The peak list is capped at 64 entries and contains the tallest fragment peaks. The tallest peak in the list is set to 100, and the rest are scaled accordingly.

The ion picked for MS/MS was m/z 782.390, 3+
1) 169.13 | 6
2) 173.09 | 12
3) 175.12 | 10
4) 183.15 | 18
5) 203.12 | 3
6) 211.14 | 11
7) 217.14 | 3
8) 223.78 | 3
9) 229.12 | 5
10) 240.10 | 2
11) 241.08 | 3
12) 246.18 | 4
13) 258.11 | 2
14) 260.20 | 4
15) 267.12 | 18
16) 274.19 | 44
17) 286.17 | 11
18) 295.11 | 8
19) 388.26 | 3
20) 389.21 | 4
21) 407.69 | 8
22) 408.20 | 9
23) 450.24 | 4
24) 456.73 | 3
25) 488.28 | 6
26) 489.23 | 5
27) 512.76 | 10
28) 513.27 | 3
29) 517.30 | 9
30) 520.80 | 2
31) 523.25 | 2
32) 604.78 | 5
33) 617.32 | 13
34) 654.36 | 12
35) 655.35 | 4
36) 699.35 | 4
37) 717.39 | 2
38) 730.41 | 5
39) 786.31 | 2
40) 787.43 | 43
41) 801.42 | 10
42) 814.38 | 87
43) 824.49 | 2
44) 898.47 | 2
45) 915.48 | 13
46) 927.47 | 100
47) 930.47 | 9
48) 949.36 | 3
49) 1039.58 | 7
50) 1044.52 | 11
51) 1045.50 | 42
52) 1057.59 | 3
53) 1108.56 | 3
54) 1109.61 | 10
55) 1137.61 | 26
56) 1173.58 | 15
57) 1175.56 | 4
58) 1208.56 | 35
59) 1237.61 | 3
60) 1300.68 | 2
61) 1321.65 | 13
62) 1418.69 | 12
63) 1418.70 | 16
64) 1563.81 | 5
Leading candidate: AGERVWDLPLYDEFHEQIK (0.99)
Mods: none | Calculated mass: 2344.1488 Da | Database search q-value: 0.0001 | Taxon: Nitrososphaera viennensis | Precursor neutral mass: 2344.148 Da
Labelled peaks:
260.20  y2
388.26  y3
517.30  y4
654.36  y5
801.42  y6
930.47  y7
1045.50  y8
523.25  y8 2+
1208.56  y9
604.78  y9 2+
1321.65  y10
1418.70  y11
1044.52  y16 2+
258.11  b3
513.27  b5
699.35  b6
814.38  b7
407.69  b7 2+
927.47  b8
512.76  b9 2+
1137.61  b10
1300.68  b11
456.73  y7-H2O 2+
240.10  b3-H2O
1109.61  a10
183.15  int LP-CO
211.14  int LP
229.12  int DL
489.23  int PLYD

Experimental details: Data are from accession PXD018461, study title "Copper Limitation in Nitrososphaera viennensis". Derived from Nitrososphaera viennensis EN76. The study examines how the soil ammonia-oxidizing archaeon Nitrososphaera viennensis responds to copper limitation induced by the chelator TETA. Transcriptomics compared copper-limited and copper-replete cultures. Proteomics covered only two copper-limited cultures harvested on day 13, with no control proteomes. Experimental condition: strain: EN76; material: cells; treatment: copper limitation (TETA chelator); time: 13 days; extract: TRIzol protein extract. Digestion protease: trypsin. The instrument was Q Exactive Plus. Fragments with a clear isotope pattern were recalculated as singly charged ions.